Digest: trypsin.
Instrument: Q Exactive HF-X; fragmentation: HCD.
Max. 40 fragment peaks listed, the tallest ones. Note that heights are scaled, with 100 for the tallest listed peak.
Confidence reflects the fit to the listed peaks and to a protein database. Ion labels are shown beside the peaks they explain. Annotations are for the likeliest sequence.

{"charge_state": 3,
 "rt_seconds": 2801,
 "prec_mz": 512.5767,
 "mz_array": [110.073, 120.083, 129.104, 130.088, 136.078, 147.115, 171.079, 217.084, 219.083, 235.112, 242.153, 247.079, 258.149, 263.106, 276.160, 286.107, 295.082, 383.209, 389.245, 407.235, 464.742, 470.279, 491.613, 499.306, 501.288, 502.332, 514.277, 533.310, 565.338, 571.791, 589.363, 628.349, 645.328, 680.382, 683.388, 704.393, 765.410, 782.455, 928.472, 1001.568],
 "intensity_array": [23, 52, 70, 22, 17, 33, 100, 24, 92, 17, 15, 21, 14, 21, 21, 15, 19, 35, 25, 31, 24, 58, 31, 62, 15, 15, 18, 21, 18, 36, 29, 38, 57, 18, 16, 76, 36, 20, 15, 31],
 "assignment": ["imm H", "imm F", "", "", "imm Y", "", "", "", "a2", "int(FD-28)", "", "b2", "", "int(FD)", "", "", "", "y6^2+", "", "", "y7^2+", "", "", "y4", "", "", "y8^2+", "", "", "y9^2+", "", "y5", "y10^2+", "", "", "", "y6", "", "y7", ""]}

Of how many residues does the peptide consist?
The peptide is 12 residues long.

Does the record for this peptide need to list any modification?
The answer is no.

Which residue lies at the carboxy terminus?
R (arginine).

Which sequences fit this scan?
DMFDVYHEPINR - high, 99%
Apparently also in the isolation window: M(ox)M(ox)IKPSIDSLLEK, charge 3, m/z 512.95; its peaks: y1 147.12, y2 276.16, b2 295.08, y3 389.25, y4 502.33, y5 589.36, y6 704.39, y9 1001.57